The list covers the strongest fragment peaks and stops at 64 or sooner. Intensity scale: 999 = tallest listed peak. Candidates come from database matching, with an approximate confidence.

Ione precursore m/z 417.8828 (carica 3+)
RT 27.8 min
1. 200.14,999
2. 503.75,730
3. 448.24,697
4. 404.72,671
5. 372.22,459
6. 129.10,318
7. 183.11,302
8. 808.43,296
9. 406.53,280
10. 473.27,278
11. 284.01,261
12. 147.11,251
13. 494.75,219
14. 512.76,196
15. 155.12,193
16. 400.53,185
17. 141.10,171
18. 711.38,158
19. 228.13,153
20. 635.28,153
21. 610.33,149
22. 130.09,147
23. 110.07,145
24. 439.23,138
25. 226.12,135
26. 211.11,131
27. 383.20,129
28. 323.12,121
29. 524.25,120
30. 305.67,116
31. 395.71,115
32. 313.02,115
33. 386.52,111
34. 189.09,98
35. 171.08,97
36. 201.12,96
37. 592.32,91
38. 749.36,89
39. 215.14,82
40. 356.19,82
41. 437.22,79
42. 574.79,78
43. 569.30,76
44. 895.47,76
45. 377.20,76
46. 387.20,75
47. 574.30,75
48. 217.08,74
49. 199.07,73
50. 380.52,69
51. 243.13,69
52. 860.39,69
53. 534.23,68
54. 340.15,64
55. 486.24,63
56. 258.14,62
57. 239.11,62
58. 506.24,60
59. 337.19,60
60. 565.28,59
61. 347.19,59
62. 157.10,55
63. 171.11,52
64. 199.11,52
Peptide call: NLESPTHTPQK, probability 99%
Mods: none; Elemental formula: C53H86N16O19; Mass error: +0.8 ppm; Explained intensity: 68%; From protein: 4-galactosyl-N-acetylglucosaminide 3-alpha-L-fucosyltransferase 9 (FUT9, Q9Y231); Protein's organism: Homo sapiens
Annotation: a2 (200.14), y9-H2O++ (503.75), y8++ (448.24), y7++ (404.72), y3 (372.22), y1-H2O (129.10), y7 (808.43), y4 (473.27), y1 (147.11), y9++ (512.76), y6 (711.38), b2 (228.13), y5 (610.33), y1-NH3 (130.09), immonium H (110.07), y8-H2O++ (439.23), int PQ (226.12), b2-NH3 (211.11), y5++ (305.67), y7-H2O++ (395.71), int ES-CO (189.09), y5-H2O (592.32), int LE-CO (215.14), y6++ (356.19), int PTHT (437.22), y10++ (569.30), y8 (895.47), int ES (217.08), int ES-H2O (199.07), int LE (243.13), b3-NH3 (340.15), y2-NH3 (258.14), int TH (239.11), y6-H2O++ (347.19), int PT-CO (171.11), int PT (199.11)

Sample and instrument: Sampled organism(s): Homo sapiens. Fragmentation | HCD.